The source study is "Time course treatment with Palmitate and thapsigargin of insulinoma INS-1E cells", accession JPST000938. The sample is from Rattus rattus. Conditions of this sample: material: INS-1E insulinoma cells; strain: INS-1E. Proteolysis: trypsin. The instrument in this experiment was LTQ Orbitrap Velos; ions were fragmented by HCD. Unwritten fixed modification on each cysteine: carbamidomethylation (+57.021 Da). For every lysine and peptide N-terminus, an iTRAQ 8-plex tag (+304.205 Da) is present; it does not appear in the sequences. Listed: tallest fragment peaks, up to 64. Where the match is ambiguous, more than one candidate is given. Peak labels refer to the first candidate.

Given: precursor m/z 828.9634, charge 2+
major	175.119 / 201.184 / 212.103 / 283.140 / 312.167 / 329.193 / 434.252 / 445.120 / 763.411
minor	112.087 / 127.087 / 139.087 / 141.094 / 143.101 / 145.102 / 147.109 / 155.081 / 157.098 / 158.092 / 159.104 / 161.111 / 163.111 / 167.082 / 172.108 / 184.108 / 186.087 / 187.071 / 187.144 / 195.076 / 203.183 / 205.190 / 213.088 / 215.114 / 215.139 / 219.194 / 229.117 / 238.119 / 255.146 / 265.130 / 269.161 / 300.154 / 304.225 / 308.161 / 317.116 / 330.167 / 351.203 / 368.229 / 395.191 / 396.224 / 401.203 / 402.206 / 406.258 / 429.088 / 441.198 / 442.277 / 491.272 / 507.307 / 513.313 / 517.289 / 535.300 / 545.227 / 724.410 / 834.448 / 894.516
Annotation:
- y1 +R, 175.119
- y3 +PG, 329.193
- y4 +I, 442.277
- y5 +A, 513.313
- y7 +PN, 724.410
- y9 +AV, 894.516
- b1 +E, 434.252
- b2 +T, 535.300
- b4 +ID, 763.411
- b5 +A, 834.448
- y1-NH3, 158.092
- y2-NH3, 215.114
- y3-NH3, 312.167
- b2-H2O, 517.289
- a1, 406.258
- a2, 507.307
- int. PNA, 283.140
- int. IDA, 300.154
- int. TID, 330.167
- int. PNAI, 396.224
- int. TIDA, 401.203
- imm R-NH3, 112.087
Leading candidate: ETIDAVPNAIPGR (confidence 99%)
Elemental formula: C65[13C]7H121N20[15N]O23; Monoisotopic mass: 1655.9149 Da; Precursor error: -1.6 ppm; Intensity explained: 51%; Bond coverage: 9 of 12; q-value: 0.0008; From protein: RCG33491, isoform CRA_a (Zfp207, A6HHB3); Location: 60-72; Measured neutral mass: 1655.912 Da; Stretches of unproven order: I3-D4, P7-N8, P11-G12